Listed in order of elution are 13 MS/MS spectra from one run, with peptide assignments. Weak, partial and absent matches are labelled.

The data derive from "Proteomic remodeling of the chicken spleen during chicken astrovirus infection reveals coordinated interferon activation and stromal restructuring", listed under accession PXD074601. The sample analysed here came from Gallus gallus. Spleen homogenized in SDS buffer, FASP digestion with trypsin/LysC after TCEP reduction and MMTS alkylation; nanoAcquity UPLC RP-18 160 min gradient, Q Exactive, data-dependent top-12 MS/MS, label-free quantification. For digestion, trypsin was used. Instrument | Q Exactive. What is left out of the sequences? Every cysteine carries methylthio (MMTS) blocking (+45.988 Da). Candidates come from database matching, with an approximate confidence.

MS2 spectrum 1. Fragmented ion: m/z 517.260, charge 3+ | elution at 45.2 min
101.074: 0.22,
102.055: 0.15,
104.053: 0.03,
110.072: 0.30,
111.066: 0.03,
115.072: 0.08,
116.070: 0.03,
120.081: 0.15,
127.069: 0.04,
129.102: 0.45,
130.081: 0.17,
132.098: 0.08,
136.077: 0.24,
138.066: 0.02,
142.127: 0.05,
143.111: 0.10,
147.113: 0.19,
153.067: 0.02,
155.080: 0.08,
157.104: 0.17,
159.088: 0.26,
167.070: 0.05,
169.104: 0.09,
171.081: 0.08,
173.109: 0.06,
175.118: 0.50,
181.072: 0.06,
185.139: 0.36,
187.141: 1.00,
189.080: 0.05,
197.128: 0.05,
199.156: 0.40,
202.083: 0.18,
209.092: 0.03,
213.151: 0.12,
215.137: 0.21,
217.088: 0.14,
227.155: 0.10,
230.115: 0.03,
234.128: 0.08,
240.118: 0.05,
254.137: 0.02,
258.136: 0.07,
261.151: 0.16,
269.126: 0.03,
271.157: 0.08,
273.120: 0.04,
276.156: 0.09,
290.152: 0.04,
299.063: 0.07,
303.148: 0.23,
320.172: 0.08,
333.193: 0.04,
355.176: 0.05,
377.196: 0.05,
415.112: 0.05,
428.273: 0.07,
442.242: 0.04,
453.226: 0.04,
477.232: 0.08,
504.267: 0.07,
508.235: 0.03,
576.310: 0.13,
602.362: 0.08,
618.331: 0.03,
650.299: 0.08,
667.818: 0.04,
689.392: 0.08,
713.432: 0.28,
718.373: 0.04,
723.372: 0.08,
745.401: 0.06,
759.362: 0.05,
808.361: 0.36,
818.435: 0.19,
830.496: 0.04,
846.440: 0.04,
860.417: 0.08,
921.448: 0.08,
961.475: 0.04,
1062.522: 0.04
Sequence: TLSNATTHFVSENK picked at isotope +1
Reliability: high
Matched peaks: y1 +K (147.11) | y2 +N (261.15) | y4 +SE (477.23) | y5 +V (576.31) | y6 +F (723.37) | y7 +H (860.42) | y8 +T (961.48) | y9 +T (1062.52) | y12²⁺ +SNA (667.82) | b2 +TL (215.14) | y1-H2O (129.10) | y4-H2O²⁺ (230.12) | b2-H2O (197.13) | a2 (187.14) | internal SNA (273.12) | imm. E (102.06) | imm. H (110.07) | imm. F (120.08)

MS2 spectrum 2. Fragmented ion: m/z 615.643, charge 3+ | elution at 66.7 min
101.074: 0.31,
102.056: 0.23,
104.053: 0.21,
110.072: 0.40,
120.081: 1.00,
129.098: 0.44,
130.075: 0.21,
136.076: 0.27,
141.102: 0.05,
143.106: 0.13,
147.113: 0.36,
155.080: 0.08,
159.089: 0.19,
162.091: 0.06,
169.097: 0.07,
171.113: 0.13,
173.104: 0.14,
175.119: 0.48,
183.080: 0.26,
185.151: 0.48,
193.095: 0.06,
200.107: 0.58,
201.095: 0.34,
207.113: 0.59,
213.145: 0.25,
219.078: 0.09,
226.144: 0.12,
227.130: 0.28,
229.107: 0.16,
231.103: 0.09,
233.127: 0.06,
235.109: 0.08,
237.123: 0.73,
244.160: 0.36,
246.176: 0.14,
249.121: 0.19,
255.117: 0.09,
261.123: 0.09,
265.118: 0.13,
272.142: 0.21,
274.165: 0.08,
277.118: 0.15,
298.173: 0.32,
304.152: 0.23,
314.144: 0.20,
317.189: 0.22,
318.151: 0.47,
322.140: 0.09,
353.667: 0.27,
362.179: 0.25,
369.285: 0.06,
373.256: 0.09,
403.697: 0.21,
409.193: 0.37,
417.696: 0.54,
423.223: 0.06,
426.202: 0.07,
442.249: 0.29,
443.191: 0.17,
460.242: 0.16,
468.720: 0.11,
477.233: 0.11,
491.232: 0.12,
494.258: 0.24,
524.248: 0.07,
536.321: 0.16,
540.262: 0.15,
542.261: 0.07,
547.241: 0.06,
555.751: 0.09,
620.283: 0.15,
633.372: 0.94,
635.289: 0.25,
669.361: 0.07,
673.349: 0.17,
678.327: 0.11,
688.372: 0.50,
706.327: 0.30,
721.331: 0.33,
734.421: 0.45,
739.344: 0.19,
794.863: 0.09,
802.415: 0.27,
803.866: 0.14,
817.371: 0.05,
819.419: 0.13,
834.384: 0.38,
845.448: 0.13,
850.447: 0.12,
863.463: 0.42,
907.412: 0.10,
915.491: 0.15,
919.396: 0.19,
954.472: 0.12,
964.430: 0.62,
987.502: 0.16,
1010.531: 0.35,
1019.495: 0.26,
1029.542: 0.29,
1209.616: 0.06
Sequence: DRHPEAQFETPYVVR picked at isotope +1
Reliability: high
Matched peaks: y1 +R (175.12) | y3 +VV (373.26) | y4 +Y (536.32) | y5 +P (633.37) | y5²⁺ (317.19) | y6 +T (734.42) | y7 +E (863.46) | y8 +F (1010.53) | y10 +AQ (1209.62) | b3 +DRH (409.19) | b5 +PE (635.29) | b5²⁺ (318.15) | b6 +A (706.33) | b6²⁺ (353.67) | b7 +Q (834.38) | b7²⁺ (417.70) | b8²⁺ +F (491.23) | b9²⁺ +E (555.75) | y7-H2O (845.45) | b8-NH3 (964.43) | b9-NH3²⁺ (547.24) | imm. E (102.06) | imm. H (110.07) | imm. F (120.08) | imm. Y (136.08)

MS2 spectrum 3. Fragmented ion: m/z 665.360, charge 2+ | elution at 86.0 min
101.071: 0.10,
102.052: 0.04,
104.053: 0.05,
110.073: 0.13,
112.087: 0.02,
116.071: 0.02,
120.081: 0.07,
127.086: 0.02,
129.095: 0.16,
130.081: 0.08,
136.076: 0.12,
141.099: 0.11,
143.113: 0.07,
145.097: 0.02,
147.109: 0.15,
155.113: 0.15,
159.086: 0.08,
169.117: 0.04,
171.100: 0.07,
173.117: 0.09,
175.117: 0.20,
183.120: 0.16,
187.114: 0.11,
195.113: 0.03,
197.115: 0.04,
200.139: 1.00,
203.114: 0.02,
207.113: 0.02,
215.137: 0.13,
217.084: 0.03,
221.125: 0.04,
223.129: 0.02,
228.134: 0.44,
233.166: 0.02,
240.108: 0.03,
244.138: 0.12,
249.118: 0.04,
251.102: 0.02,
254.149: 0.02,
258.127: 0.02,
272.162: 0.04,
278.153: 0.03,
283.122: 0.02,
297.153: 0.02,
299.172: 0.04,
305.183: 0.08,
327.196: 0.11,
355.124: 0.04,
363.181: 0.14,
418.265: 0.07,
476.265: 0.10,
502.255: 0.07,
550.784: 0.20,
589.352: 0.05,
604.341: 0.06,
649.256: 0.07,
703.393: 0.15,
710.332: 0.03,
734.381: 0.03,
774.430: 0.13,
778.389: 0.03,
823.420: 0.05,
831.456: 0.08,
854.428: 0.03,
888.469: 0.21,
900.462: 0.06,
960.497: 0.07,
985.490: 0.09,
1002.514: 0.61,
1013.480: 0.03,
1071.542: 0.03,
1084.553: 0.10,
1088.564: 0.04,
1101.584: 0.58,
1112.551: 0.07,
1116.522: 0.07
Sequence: NIVNNANLIGMR picked at isotope +1
Reliability: high
Matched peaks: y1 +R (175.12) | y3 +GM (363.18) | y4 +I (476.27) | y5 +L (589.35) | y6 +N (703.39) | y7 +A (774.43) | y8 +N (888.47) | y9 +N (1002.51) | y10 +V (1101.58) | b2 +NI (228.13) | y9-NH3 (985.49) | y10-NH3 (1084.55) | a2 (200.14) | internal ANL (299.17) | imm. M (104.05) | imm. R-NH3 (112.09)

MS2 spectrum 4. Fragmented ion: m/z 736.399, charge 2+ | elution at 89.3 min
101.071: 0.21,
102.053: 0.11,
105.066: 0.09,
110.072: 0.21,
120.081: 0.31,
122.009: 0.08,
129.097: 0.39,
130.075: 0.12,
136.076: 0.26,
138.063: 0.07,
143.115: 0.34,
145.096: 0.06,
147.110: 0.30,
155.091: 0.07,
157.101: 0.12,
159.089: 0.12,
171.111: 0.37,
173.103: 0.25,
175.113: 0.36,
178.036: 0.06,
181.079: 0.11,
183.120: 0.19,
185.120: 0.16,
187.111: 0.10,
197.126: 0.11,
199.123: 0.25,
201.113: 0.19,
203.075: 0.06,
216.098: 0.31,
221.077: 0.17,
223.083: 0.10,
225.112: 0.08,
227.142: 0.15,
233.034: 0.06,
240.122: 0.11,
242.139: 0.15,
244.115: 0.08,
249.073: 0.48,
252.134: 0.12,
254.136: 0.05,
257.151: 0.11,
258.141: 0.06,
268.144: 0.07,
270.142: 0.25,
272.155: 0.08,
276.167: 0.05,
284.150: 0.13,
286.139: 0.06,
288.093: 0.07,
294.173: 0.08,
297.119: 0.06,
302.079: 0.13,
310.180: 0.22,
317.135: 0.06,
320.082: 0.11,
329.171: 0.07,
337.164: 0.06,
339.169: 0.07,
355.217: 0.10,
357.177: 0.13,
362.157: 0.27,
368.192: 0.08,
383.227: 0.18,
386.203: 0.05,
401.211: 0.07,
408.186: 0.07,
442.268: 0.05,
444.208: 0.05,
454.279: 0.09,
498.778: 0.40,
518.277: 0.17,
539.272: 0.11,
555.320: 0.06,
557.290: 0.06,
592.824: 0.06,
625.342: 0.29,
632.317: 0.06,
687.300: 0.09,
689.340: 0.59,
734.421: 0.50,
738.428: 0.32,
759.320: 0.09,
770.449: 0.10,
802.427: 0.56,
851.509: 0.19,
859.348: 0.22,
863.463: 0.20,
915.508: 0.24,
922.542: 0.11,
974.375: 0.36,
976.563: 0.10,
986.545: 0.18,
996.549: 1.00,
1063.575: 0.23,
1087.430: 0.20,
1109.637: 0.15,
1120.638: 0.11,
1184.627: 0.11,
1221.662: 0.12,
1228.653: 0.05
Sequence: LSSPTAILGNPM[Oxidation]VR
Reliability: medium
Other candidates: LSSPTAILGNP[Oxidation]MVR (very low)
The site of the modification is ambiguous.
Matched peaks for the first candidate: y4 (518.28) | y5 +N (632.32) | y6 +G (689.34) | y7 +L (802.43) | y8 +I (915.51) | y9 +A (986.55) | y11 +PT (1184.63) | y11²⁺ (592.82) | b6 (557.29) | y4-CH4SO (454.28) | y6-CH4SO (625.34) | y7-CH4SO (738.43) | y8-CH4SO (851.51) | y9-CH4SO (922.54) | b3-H2O (270.14)

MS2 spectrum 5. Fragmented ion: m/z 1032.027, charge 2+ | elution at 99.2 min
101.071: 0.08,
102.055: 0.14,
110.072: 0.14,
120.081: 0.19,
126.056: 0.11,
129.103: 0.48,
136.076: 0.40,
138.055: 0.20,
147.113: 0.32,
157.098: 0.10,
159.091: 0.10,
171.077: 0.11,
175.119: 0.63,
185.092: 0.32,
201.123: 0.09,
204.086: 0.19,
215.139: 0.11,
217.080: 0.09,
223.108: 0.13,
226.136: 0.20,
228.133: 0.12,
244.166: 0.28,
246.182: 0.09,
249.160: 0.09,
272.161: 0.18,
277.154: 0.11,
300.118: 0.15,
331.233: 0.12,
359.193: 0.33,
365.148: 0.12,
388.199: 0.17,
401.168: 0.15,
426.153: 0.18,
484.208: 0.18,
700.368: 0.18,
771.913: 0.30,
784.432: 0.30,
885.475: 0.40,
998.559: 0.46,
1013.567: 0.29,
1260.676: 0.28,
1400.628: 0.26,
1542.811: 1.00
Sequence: ESTTTPGQYVLTGLQGGQPK picked at isotope +1
Reliability: fairly high
Matched peaks: y1 +K (147.11) | y2 +P (244.17) | y8 (784.43) | y9 +T (885.48) | y10 +L (998.56) | y12 +YV (1260.68) | y15 +PGQ (1542.81) | y15²⁺ (771.91) | b2 +ES (217.08) | y1-H2O (129.10) | b3-H2O (300.12) | b4-H2O (401.17) | a1 (102.06) | internal LT (215.14) | internal LTG (272.16) | imm. Q (101.07) | imm. Y (136.08)

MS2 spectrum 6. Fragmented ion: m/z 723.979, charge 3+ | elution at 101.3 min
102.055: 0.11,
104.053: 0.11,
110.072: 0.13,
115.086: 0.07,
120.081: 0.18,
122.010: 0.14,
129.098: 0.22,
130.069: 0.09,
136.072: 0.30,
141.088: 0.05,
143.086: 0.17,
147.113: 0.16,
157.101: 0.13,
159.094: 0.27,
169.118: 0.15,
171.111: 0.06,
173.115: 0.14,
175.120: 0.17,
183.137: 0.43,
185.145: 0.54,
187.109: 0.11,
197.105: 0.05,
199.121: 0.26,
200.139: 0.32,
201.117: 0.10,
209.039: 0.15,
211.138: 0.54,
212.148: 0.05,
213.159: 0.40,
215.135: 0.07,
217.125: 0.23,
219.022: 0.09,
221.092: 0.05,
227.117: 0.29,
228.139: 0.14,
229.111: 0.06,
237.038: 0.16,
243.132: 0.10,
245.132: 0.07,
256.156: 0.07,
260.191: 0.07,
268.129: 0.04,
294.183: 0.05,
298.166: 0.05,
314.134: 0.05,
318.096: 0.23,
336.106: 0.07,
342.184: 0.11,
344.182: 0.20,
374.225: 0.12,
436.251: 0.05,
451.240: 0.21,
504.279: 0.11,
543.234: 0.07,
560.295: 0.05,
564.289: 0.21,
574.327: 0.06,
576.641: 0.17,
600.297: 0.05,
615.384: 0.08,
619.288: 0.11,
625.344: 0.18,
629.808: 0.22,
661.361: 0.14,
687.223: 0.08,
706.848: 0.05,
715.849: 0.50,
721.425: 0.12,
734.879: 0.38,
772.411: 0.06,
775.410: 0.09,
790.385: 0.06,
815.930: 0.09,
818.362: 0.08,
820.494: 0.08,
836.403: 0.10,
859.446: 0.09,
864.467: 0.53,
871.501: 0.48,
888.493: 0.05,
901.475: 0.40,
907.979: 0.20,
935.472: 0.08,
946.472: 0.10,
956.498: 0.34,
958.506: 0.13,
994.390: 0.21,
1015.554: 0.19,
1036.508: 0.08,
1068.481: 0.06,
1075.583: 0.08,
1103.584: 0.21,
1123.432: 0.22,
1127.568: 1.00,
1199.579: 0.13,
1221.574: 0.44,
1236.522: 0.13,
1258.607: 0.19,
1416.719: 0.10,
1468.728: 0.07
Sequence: CSVCSEPIMPEPGKDETVR picked at isotope +1
Reliability: fairly high
Matched peaks: y1 +R (175.12) | y4 +ETV (504.28) | y8 (901.48) | y8²⁺ (451.24) | y10 +PE (1127.57) | y10²⁺ (564.29) | y11 +M (1258.61) | y11²⁺ (629.81) | y13 +PI (1468.73) | y13²⁺ (734.88) | b2 +CS (237.04) | b3 +V (336.11) | y14-H2O²⁺ (790.39) | b2-H2O (219.02) | b3-H2O (318.10) | a1 (122.01) | a2 (209.04) | internal SEP (314.13) | internal PIM (342.18) | imm. E (102.06) | imm. M (104.05)

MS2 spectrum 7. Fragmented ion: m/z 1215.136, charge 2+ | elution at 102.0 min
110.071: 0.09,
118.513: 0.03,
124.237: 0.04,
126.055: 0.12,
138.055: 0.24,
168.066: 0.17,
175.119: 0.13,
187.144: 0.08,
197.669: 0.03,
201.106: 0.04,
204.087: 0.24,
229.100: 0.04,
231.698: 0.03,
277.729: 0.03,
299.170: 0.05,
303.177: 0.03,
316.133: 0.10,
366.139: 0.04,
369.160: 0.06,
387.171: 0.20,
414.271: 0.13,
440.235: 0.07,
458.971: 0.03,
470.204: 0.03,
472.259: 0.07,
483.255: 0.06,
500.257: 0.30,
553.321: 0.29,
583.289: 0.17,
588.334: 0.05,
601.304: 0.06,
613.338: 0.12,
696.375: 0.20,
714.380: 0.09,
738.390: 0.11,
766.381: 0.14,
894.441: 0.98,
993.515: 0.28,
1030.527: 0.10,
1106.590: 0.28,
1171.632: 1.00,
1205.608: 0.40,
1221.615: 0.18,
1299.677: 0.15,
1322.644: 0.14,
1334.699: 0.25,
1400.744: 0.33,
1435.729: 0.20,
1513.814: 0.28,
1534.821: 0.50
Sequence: AGGIATTGHQSILDIVPEDIHQR picked at isotope +1
Reliability: high
Matched peaks: y1 +R (175.12) | y2 +Q (303.18) | y3 +H (440.24) | y4 +I (553.32) | y8 (993.52) | y9 +I (1106.59) | y10 +D (1221.62) | y11 +L (1334.70) | b4 (299.17) | b9 (766.38) | b10 +Q (894.44) | b16 (1534.82) | a9 (738.39) | p-H2O²⁺ (1205.61) | imm. H (110.07)

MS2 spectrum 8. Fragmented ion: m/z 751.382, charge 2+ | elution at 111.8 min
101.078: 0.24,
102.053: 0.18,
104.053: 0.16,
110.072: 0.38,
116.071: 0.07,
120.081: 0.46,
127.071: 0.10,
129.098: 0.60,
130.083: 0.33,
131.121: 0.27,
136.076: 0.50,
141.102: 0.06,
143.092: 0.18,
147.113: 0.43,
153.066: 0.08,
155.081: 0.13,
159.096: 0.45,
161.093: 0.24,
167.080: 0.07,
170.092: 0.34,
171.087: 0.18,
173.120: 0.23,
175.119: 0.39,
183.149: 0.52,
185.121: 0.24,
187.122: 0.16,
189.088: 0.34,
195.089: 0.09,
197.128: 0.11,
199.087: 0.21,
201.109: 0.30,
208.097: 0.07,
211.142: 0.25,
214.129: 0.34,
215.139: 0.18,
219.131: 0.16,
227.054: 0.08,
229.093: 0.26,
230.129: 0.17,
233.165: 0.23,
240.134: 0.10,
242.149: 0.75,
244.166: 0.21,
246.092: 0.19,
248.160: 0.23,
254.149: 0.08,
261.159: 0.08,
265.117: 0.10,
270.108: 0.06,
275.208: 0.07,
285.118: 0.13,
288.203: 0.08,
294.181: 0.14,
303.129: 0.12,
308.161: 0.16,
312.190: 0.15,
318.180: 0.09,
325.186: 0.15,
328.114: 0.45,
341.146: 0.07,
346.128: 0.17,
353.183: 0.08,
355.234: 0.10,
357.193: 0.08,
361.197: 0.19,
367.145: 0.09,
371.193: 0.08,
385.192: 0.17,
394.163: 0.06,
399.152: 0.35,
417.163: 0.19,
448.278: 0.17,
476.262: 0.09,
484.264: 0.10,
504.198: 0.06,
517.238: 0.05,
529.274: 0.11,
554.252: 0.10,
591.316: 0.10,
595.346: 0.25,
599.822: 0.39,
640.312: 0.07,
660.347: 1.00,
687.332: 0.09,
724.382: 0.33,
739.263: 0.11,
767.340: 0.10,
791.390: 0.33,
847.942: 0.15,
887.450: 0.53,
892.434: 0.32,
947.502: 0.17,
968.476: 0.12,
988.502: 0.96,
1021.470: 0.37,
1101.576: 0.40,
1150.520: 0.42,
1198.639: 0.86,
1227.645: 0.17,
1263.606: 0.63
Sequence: TSNPLTYEFSLTK picked at isotope +1
Reliability: high
Matched peaks: y1 +K (147.11) | y2 +T (248.16) | y4 +SL (448.28) | y5 +F (595.35) | y6 +E (724.38) | y7 +Y (887.45) | y8 +T (988.50) | y9 +L (1101.58) | y10 +P (1198.64) | y10²⁺ (599.82) | b2 +TS (189.09) | b3 +N (303.13) | y10-NH3²⁺ (591.32) | b3-H2O (285.12) | a2 (161.09) | internal PLT-H2O (294.18) | internal PLT (312.19) | internal NPL (325.19) | internal TYE (394.16) | imm. F (120.08) | imm. Y (136.08)

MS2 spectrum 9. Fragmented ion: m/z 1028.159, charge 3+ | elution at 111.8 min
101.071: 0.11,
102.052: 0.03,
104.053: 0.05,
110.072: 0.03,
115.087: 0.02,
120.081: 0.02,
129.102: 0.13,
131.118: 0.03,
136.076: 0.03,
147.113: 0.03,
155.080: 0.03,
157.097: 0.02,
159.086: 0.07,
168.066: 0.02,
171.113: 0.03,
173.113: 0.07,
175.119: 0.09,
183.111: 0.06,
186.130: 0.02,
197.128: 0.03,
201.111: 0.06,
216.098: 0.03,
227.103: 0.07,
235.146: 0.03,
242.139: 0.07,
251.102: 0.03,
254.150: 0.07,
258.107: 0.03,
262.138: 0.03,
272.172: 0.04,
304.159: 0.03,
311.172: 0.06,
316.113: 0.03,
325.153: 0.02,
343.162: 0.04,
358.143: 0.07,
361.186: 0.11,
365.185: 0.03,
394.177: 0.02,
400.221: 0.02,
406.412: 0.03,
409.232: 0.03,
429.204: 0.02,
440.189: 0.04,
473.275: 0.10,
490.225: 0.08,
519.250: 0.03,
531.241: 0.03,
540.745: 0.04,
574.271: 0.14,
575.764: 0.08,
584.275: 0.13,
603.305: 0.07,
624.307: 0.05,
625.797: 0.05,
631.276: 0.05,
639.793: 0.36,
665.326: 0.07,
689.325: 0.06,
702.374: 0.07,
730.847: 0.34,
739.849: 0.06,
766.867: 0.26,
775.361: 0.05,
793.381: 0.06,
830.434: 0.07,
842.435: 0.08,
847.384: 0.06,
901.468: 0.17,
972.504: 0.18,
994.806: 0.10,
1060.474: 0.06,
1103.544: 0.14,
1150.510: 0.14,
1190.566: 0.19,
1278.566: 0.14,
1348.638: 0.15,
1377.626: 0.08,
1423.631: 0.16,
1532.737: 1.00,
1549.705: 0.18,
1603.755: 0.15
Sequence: MPEPTAHDVTAQVTAPSGTSMAAQVLEGER picked at isotope +1
Reliability: high
Matched peaks: y1 +R (175.12) | y2 +E (304.16) | y3 +G (361.19) | y4 +E (490.23) | y5 +L (603.31) | y6 +V (702.37) | y7 +Q (830.43) | y8 +A (901.47) | y9 +A (972.50) | y10 +M (1103.54) | y11 +S (1190.57) | y13 +GT (1348.64) | y15 +PS (1532.74) | y15²⁺ (766.87) | y16 +A (1603.76) | b3 +MPE (358.14) | b8²⁺ (440.19) | b11 +VTA (1150.51) | b11²⁺ (575.76) | b12 +Q (1278.57) | b12²⁺ (639.79) | b13 +V (1377.63) | b13²⁺ (689.33) | b14²⁺ +T (739.85) | b15 +A (1549.71) | b15²⁺ (775.36) | y16-H2O²⁺ (793.38) | b10-H2O²⁺ (531.24) | b12-NH3²⁺ (631.28) | b14-H2O²⁺ (730.85) | internal PE (227.10) | internal EGE (316.11) | internal PSGT (343.16) | imm. Q (101.07) | imm. M (104.05) | imm. H (110.07)

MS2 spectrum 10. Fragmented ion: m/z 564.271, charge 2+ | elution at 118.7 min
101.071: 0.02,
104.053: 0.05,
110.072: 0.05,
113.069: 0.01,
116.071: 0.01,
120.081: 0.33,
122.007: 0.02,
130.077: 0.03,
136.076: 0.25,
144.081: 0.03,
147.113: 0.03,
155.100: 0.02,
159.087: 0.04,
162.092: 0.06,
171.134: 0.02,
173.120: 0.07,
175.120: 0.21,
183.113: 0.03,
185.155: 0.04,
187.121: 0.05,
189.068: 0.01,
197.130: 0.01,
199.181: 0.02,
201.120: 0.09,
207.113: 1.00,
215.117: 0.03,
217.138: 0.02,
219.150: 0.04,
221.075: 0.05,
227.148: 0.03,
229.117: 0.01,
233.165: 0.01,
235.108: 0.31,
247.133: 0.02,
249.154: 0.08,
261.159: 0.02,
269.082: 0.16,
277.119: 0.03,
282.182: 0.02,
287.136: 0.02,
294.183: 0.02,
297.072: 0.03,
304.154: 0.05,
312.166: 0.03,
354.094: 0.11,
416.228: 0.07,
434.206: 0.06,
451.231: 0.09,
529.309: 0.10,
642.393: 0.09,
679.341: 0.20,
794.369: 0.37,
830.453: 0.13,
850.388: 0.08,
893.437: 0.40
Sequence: CFGMLLSPGR picked at isotope +1
Reliability: fairly high
Matched peaks: y1 +R (175.12) | y4 +SPG (416.23) | y5 +L (529.31) | y6 +L (642.39) | y8 +GM (830.45) | b2 +CF (297.07) | b3 +G (354.09) | y2-NH3 (215.12) | y3-NH3 (312.17) | imm. M (104.05) | imm. F (120.08)

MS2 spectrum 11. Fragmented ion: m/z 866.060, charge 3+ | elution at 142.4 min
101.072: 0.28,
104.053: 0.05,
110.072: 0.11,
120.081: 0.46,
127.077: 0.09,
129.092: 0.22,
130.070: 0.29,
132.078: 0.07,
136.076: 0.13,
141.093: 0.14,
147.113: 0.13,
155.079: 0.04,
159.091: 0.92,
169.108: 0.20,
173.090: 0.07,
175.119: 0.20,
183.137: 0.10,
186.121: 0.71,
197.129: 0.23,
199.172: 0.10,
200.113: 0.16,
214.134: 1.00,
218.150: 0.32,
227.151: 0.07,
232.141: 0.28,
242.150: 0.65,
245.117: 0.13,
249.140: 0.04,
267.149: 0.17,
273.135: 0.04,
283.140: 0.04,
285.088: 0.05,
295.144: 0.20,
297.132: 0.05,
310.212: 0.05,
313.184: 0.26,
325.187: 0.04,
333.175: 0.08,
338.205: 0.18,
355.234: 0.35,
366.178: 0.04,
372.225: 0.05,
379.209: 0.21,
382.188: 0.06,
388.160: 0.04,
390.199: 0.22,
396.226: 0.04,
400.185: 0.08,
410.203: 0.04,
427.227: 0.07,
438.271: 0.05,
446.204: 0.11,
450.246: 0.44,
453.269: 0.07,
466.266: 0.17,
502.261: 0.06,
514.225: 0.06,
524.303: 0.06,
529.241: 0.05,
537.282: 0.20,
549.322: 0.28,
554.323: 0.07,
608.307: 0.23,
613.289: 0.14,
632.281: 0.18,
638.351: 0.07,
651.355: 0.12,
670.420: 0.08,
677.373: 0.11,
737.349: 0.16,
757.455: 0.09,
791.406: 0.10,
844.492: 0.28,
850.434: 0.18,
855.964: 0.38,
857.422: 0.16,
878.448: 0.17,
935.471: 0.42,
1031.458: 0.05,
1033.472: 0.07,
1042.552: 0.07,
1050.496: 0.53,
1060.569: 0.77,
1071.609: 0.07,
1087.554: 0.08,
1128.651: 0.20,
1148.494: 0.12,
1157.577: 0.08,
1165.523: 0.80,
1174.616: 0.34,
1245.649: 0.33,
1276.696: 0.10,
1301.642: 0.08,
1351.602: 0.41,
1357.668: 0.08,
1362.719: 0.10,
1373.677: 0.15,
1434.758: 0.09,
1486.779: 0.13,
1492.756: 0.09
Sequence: NVVDGQPFSNWWDN[Deamidated]GSNQVAFGR picked at isotope +1
Reliability: fairly high
Matched peaks: y1 +R (175.12) | y2 +G (232.14) | y3 +F (379.21) | y4 +A (450.25) | y6 +QV (677.37) | y8 +SN (878.45) | y9 +G (935.47) | y10 +N[Deamidated] (1050.50) | y11 +D (1165.52) | y12 +W (1351.60) | b3 +NVV (313.18) | b6 +DGQ (613.29) | b8 +PF (857.42) | y10-NH3 (1033.47) | y11-NH3 (1148.49) | b4-H2O (410.20) | a2 (186.12) | internal GQP (283.14) | internal SNW (388.16) | internal VDGQ (400.19) | internal PFSN (446.20) | internal PFSNW (632.28) | imm. Q (101.07) | imm. F (120.08) | imm. W (159.09)

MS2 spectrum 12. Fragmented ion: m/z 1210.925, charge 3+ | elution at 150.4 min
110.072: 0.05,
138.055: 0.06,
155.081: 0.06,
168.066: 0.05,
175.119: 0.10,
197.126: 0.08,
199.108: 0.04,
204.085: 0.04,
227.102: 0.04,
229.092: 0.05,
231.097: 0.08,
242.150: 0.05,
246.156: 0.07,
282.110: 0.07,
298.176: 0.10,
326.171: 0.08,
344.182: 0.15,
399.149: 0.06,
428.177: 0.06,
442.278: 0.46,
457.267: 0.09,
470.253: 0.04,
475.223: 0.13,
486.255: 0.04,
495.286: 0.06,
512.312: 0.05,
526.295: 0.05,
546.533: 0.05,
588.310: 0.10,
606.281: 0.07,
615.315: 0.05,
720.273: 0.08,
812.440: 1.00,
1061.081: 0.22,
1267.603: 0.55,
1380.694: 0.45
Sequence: ITELMMPSDQYELQLQNNVLGPEGDPSWPVAR picked at isotope +3
Reliability: fairly high
Matched peaks: y1 +R (175.12) | y2 +A (246.16) | y4 +PV (442.28) | y7 +PSW (812.44) | y12 (1267.60) | y13 +L (1380.69) | b3 +ITE (344.18) | b4 +L (457.27) | b5 +M (588.31) | b2-H2O (197.13) | b3-H2O (326.17) | internal GP (155.08) | internal PE-CO (199.11) | internal PE (227.10) | internal NN (229.09) | internal TE (231.10) | internal LQ (242.15) | internal PEGD (399.15) | internal PSDQ (428.18) | internal TELM (475.22)

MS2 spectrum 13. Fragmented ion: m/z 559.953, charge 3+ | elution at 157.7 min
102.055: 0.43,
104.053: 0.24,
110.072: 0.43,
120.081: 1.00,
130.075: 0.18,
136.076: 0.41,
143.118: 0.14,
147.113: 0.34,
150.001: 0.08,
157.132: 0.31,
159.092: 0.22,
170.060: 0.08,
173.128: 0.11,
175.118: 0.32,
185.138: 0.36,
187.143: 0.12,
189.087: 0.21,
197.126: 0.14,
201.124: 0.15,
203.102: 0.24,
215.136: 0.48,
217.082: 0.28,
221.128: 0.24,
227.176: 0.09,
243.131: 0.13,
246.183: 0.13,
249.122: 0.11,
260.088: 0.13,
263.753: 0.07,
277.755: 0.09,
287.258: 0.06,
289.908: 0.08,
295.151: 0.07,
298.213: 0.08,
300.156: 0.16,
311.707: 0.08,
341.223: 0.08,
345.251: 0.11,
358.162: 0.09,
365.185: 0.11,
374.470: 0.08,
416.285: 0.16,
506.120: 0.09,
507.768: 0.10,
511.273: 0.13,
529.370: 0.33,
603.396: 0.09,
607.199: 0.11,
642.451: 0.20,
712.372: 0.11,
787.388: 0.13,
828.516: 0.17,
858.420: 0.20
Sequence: SEMSGDLEDALLAVVK picked at isotope +1
Reliability: high
Matched peaks: y1 +K (147.11) | y2 +V (246.18) | y3 +V (345.25) | y3²⁺ (173.13) | y4 +A (416.29) | y5 +L (529.37) | y6 +L (642.45) | y8 +DA (828.52) | b2 +SE (217.08) | b6 (607.20) | a2 (189.09) | internal SGD (260.09) | internal ALL (298.21) | internal DAL (300.16) | internal DLE (358.16) | imm. E (102.06) | imm. M (104.05)